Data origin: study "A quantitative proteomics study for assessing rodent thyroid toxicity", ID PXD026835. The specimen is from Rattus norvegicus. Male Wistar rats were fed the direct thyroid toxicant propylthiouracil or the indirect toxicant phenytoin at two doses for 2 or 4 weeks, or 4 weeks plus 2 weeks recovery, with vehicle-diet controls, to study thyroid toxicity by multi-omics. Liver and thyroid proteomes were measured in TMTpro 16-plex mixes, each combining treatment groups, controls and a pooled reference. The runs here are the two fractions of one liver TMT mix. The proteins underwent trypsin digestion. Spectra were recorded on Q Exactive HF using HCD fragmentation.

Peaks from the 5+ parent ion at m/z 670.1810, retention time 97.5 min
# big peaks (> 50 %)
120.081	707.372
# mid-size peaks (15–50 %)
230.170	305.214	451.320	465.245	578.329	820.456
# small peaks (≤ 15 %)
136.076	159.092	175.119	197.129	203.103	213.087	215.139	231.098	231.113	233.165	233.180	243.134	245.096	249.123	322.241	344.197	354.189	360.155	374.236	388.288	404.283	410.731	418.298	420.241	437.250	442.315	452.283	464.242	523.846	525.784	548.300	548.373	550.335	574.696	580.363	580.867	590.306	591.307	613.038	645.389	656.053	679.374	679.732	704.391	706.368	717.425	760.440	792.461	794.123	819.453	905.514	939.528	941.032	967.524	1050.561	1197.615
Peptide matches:
1. (+304.21)-C(+57.02)LELFTELAEDK(+304.21)ENYK(+304.21)K(+304.21) (0.99)
Formula: C126[13C]28H248N26[15N]8O44S
Monoisotopic mass: 3345.8637 Da
Intensity explained: 77%
Backbone bonds with an ion: 16 of 16
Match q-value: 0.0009
Neutral mass: 3345.869 Da
Order not shown by the fragments: none
Matched peaks: y1 (451.32), y2^2 (442.32), y3^2 (523.85), y4^2 (580.87), y5^2 (645.39), y6^3 (574.70), y7^3 (613.04), y8^3 (656.05), y9^3 (679.73), y10^3 (717.43), y11^3 (760.44), y12^3 (794.12), b1 (465.25), b2 (578.33), b3 (707.37), b4 (820.46), b5 (967.52), b7 (1197.62), b6-18 (1050.56), a1 (437.25), a2 (550.34), a3 (679.37), a4 (792.46), a5 (939.53), TE-28 internal (203.10), TE-18 internal (213.09), LE-28 internal (215.14), TE internal (231.10), FT-18 internal (231.11), LE internal (243.13), FT internal (249.12), immonium F (120.08), immonium Y (136.08), whole tag (305.21)